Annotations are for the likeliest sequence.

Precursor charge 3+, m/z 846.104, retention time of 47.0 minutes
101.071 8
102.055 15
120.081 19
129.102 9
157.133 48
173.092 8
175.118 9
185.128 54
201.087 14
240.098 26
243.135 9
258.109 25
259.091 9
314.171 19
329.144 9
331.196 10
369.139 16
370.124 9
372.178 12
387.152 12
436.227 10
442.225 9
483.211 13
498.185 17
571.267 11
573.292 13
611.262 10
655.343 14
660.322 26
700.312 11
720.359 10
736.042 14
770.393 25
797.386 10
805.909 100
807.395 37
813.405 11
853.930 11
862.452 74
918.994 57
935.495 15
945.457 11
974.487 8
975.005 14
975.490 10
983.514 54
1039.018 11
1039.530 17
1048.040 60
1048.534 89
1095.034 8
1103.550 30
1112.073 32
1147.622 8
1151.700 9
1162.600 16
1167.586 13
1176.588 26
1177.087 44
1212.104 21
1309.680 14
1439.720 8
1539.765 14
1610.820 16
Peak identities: y1+ +R (175.118) | y3+ +FN (436.227) | y4+ +H (573.292) | y5+ +S (660.322) | y6+ +F (807.395) | y7+ +K (935.495) | y9+ +LN (1162.600) | y10+ +F (1309.680) | y10++ (655.343) | y12+ +TE (1539.765) | y12++ (770.393) | y13+ +A (1610.820) | y13++ (805.909) | y14++ +I (862.452) | y15++ +L (918.994) | y16++ +E (983.514) | y17++ +E (1048.040) | y18++ +Q (1112.073) | y19++ +E (1176.588) | y20++ +A (1212.104) | b2+ +LA (185.128) | b3+ +E (314.171) | b4+ +Q (442.225) | b5+ +E (571.267) | b6+ +E (700.312) | b7+ +L (813.405) | y13-NH3++ (797.386) | y14-NH3++ (853.930) | y16-NH3++ (975.005) | y17-H2O++ (1039.018) | y17-NH3++ (1039.530) | y18-NH3++ (1103.550) | y19-H2O++ (1167.586) | a2+ (157.133) | internal-AT (173.092) | internal-AE (201.087) | internal-EQ-H2O (240.098) | internal-EL (243.135) | internal-EQ (258.109) | internal-EE (259.091) | internal-AEQ (329.144) | internal-EQE-H2O (369.139) | internal-EEL (372.178) | internal-EQE (387.152) | imm. Q (101.071) | imm. E (102.055) | imm. F (120.081) | y17++ 13C (1048.534) | y19++ 13C (1177.087)
Proposed sequence: LAEQEELIATEFLNKFSHFNR, confident, 99%
Theoretical neutral mass: 2535.2758 Da
Share of listed intensity explained: 89%
Backbone bonds with an ion: 17 of 20
Taxon: Cellulophaga lytica

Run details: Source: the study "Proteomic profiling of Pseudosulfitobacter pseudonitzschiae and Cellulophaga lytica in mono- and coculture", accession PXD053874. Species listed for the study: Cellulophaga lytica and Pseudosulfitobacter pseudonitzschiae. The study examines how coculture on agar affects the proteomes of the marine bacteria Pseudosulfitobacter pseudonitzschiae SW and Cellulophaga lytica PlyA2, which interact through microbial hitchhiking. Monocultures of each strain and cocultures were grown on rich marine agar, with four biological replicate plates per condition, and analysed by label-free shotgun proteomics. The sample: material: cells from agar colonies; medium: RMAR agar (1.2% agar). Digestion of the proteins employed trypsin. Setup: Orbitrap Exploris 480, HCD.